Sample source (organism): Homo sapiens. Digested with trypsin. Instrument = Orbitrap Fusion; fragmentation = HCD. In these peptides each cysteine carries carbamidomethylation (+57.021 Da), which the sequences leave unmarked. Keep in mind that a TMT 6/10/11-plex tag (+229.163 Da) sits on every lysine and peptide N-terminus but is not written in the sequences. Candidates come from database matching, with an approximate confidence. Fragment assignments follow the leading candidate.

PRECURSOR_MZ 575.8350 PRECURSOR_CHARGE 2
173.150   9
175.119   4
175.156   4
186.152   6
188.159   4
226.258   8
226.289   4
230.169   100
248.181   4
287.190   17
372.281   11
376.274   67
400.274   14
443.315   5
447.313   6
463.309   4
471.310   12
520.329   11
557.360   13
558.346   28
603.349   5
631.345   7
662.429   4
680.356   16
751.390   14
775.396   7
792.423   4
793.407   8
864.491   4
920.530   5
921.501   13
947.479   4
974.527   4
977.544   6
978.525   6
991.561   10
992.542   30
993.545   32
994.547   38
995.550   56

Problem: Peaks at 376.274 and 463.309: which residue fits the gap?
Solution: They sit 87.035 apart, and that matches serine (S) (residue mass 87.032).

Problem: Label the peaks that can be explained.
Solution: 230.17 (tag ion), 376.27 (y1), 287.19 (b1), 680.36 (y4), 751.39 (y5), 400.27 (b2), 471.31 (b3), 372.28 (a2), 520.33 (y3), 631.35 (b4), 775.40 (b6), 603.35 (a4), 443.32 (a3), 864.49 (y6), 463.31 (y2)

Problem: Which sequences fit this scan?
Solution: GLACGSK, probability 0.99

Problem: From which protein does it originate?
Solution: Neurogenic locus notch homolog protein 1 (NOTCH1, P46531), residues 2165 to 2171.

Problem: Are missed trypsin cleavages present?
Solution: None.

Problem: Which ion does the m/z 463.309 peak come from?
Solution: The ion y2 accounts for m/z 463.309: the last 2 residues (SK), charge 1+.

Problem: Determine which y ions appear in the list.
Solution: y1, y2, y3, y4, y5 and y6.